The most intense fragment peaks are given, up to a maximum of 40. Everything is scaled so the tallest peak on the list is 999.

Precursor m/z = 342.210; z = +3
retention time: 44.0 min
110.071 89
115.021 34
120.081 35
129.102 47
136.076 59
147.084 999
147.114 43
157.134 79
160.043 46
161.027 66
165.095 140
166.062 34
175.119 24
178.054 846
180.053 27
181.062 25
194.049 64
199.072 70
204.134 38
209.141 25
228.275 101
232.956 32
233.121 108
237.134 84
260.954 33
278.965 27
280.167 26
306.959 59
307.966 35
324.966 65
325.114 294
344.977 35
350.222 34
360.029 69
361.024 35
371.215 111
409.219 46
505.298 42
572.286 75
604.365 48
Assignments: y1 +K (147.11); y2 +G (204.13); y5 +LST (505.30); y6 +V (604.37); y7^2+ +H (371.22); y1-H2O (129.10); a2 (157.13); imm(H) (110.07)
Ranking:
#1 ALVHVLSTGK (90%)
Modified residues: none | Calculated monoisotopic mass: 1023.6077 Da | Intensity explained: 12% | Observed mass: 1023.608 Da

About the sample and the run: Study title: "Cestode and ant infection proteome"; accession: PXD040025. Species sampled: Temnothorax nylanderi. Proteins were proteolysed with trypsin. Precursors were fragmented using HCD; instrument: Q Exactive HF.